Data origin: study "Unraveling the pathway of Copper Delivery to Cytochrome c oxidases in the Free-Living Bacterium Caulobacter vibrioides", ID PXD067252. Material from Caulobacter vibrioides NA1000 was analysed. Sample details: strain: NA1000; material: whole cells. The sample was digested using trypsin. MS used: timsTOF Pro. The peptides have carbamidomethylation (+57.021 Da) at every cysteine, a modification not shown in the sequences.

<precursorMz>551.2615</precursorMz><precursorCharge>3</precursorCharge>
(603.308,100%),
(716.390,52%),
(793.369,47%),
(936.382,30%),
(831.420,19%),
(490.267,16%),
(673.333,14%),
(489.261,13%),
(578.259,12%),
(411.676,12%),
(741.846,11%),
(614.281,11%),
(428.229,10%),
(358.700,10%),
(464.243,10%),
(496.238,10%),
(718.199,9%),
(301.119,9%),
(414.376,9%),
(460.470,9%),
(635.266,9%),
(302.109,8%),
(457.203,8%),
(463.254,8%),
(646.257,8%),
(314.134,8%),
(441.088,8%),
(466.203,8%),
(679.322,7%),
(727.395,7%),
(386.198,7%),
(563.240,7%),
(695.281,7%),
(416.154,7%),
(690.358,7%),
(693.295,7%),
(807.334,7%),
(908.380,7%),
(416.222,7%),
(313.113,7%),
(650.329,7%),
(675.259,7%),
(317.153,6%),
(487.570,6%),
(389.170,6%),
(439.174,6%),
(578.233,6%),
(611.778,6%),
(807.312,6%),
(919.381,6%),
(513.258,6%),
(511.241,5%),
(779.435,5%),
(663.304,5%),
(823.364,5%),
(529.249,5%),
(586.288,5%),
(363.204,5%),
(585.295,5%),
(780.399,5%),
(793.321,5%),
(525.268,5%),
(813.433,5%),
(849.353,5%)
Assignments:
y6: 603.308
y7: 716.390
b9: 936.382
y8: 831.420
y5: 489.261
b6: 578.259
y7++: 358.700
b7: 635.266
y13-NH3++: 679.322
int(GDGW): 416.154
y8++: 416.222
y10-NH3++: 529.249
y6-NH3: 586.288
y6-H2O: 585.295
Best match: GGYKGDGWDLNGEVGK (0.90)
Theoretical neutral mass: 1650.7638 Da | Precursor error: -0.7 ppm | Share of listed intensity explained: 40% | Backbone bonds with an ion: 6 of 15 | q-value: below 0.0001 | Organism: Caulobacter vibrioides | Measured neutral mass: 1650.763 Da | Order not shown by the fragments: G1-D6, G12-K16